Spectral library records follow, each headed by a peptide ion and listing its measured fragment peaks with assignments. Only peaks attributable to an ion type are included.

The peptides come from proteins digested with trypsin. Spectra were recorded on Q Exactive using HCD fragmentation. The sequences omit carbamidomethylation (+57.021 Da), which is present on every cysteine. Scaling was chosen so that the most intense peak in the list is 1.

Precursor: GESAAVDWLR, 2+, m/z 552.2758
84.045 | 0.11 (immonium E-H2O) / 86.097 | 1.00 (immonium L/I) / 88.040 | 0.03 (immonium D) / 102.055 | 0.12 (immonium E) /
158.093 | 0.02 (y1-NH3) / 159.076 | 0.24 (a2) / 159.091 | 0.04 (immonium W) / 175.119 | 0.18 (y1) /
187.071 | 0.21 (b2) / 212.102 | 0.02 (int(SAA-H2O)) / 230.112 | 0.05 (int(SAA)) / 242.150 | 0.03 (int(AAV)) /
256.092 | 0.09 (b3-H2O) / 274.103 | 0.07 (b3) / 286.141 | 0.03 (int(AVD)) / 288.203 | 0.04 (y2) /
327.130 | 0.06 (b4-H2O) / 398.167 | 0.03 (b5-H2O) / 474.282 | 0.10 (y3) / 589.306 | 0.16 (y4) /
688.378 | 0.17 (y5) / 759.413 | 0.25 (y6) / 830.449 | 0.06 (y7) / 917.484 | 0.13 (y8)
Probability: 99%

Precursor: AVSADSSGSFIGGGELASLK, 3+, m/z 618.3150
129.102 | 0.17 (y1-H2O) / 130.086 | 0.06 (y1-NH3) / 143.118 | 0.36 (a2) / 147.112 | 0.09 (y1) /
171.113 | 0.19 (b2) / 201.123 | 0.15 (y4-NH3^2+) / 240.134 | 0.07 (b3-H2O) / 244.092 | 0.05 (int(GGE)) /
260.195 | 0.04 (y2) / 274.101 | 0.05 (int(SAD)) / 301.114 | 0.04 (int(GGGE)) / 311.170 | 0.06 (b4-H2O) /
329.180 | 0.04 (b4) / 347.229 | 0.12 (y3) / 418.266 | 0.09 (y4) / 444.210 | 0.04 (b5) /
531.349 | 0.09 (y5) / 660.381 | 0.05 (y6) / 717.408 | 0.15 (y7) / 744.315 | 0.18 (b9-H2O) /
762.324 | 0.08 (b9) / 774.437 | 0.27 (y8) / 789.402 | 0.06 (y17-H2O^2+) / 789.887 | 0.09 (y17-NH3^2+) /
831.456 | 1.00 (y9) / 891.385 | 0.10 (b10-H2O) / 909.393 | 0.06 (b10) / 944.543 | 0.15 (y10)
Probability: 99%